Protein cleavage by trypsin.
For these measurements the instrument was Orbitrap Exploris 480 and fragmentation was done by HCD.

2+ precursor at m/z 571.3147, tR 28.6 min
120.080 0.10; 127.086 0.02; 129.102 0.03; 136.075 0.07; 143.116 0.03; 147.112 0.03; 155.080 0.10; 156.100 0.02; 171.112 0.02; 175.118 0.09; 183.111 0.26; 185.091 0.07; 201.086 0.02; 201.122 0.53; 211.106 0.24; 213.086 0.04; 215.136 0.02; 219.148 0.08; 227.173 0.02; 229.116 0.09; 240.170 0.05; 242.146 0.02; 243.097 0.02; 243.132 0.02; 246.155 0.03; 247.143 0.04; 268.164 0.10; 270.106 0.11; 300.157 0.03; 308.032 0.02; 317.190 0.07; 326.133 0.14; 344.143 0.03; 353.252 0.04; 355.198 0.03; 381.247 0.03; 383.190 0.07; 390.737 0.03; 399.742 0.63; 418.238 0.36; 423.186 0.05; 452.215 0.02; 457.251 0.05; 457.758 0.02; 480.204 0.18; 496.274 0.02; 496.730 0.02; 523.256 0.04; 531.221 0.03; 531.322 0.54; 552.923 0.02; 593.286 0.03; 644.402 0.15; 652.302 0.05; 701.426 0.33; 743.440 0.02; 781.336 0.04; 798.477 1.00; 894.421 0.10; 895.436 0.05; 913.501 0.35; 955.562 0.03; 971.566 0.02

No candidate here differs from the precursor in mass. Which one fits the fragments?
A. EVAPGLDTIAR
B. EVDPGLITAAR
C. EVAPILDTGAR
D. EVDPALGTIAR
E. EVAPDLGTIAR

The answer is B.

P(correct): 99%
Ion assignments: 798.477 -> y8; 399.742 -> y8^2; 531.322 -> y5; 201.122 -> a2; 418.238 -> y4; 913.501 -> y9; 701.426 -> y7; 211.106 -> b2-H2O; 480.204 -> b5-H2O; 644.402 -> y6; 326.133 -> b3-H2O; 270.106 -> internal DPG; 268.164 -> internal PGL; 155.080 -> internal PG; 229.116 -> b2; 175.118 -> y1; 317.190 -> y3; 383.190 -> internal DPGL; 185.091 -> internal DP-CO; 423.186 -> b4-H2O; 457.251 -> y9^2; 213.086 -> internal DP; 381.247 -> internal PGLI; 246.155 -> y2; 344.143 -> b3; 143.116 -> internal GL-CO; 390.737 -> y8-H2O^2; 593.286 -> b6-H2O; 171.112 -> internal GL; 227.173 -> internal LI; 127.086 -> internal PG-CO; 215.136 -> internal IT